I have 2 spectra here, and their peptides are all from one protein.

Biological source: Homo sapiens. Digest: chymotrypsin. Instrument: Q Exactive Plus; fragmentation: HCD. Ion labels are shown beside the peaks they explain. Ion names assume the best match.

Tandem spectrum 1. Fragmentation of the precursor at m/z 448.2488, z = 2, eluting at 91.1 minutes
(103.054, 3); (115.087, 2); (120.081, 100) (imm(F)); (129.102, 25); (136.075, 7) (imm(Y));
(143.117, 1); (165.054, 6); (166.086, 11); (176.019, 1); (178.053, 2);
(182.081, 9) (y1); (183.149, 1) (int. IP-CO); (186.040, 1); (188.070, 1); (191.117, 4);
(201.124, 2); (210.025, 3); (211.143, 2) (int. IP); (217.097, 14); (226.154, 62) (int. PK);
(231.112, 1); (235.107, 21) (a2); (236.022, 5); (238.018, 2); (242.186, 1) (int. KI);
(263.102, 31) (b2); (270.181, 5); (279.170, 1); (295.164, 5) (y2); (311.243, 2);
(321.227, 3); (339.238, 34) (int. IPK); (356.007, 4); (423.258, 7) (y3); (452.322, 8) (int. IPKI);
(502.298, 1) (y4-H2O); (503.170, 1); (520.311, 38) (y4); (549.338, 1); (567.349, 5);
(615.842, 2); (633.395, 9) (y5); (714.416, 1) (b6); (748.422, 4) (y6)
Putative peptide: FDIPKIY
Probability correct: 0.99
Next best: none found

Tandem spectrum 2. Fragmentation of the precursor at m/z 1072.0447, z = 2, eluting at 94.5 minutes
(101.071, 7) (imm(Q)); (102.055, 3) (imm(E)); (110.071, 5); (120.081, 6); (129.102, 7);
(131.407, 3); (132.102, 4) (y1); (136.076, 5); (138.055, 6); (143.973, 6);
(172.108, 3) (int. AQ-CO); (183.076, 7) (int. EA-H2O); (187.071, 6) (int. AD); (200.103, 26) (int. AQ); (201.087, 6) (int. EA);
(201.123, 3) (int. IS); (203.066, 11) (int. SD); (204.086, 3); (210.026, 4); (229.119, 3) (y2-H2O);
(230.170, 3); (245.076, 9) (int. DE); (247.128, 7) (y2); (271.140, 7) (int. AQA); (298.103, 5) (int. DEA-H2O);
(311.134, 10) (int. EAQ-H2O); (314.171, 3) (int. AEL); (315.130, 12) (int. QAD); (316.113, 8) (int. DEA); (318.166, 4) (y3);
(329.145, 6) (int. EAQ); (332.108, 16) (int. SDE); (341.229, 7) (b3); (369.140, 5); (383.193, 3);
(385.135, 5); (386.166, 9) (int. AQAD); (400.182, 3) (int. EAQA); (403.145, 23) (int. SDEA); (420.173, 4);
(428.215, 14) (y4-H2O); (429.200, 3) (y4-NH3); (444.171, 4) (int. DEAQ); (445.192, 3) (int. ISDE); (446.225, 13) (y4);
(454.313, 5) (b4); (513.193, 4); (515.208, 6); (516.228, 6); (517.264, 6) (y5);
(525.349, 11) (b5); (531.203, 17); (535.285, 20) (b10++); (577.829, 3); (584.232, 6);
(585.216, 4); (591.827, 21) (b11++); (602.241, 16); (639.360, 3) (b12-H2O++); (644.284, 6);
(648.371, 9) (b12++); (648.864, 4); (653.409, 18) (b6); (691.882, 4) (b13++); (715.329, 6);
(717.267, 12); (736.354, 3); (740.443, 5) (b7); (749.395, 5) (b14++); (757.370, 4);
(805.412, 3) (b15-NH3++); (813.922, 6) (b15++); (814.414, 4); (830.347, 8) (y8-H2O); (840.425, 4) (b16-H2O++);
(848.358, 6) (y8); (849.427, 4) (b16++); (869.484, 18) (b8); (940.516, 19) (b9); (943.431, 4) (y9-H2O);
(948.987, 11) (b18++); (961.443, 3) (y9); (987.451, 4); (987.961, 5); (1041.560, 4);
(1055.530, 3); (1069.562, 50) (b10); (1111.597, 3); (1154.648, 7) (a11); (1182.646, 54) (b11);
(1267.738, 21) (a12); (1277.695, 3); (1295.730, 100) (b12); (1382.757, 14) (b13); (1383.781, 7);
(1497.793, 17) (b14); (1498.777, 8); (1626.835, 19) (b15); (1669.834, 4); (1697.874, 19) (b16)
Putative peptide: ALRIAQSEAELISDEAQADL
Probability correct: 0.99
Next best: none found

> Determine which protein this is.
Unconventional myosin-VI (MYO6, Q9UM54).

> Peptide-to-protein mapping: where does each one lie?
FDIPKIY (101-107), ALRIAQSEAELISDEAQADL (1013-1032).

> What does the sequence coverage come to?
2% coverage, from 27 of 1294 residues.